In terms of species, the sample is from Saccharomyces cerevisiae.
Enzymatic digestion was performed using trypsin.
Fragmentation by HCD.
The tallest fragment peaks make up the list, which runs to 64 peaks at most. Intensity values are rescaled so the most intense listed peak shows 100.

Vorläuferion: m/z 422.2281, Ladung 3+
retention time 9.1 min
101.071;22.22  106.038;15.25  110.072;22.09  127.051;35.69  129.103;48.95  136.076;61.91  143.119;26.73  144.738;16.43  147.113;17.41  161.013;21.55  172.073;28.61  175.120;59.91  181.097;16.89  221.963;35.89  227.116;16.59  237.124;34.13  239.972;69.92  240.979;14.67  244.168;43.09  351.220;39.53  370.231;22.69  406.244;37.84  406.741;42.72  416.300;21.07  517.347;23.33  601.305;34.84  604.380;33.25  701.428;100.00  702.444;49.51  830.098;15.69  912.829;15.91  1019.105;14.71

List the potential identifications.
GNTYQPSTLKR (confident)

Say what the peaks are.
  701.428 y(6)
  136.076 immonium Y
  175.120 y(1)
  406.741 y(7)-NH3^2
  351.220 y(6)^2
  406.244 y(7)-H2O^2
  604.380 y(5)
  172.073 b(2)
  517.347 y(4)
  101.071 immonium Q
  416.300 y(3)

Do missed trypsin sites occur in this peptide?
Cleavage did not occur after K10; the total is 1.

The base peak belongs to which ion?
At m/z 701.428: y(6), corresponding to the last 6 residues (PSTLKR), charge 1+.

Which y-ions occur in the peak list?
y1, y3, y4, y5 and y6.

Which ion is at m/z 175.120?
Peak at m/z 175.120, assigned y(1): the last residue (R), charge 1+.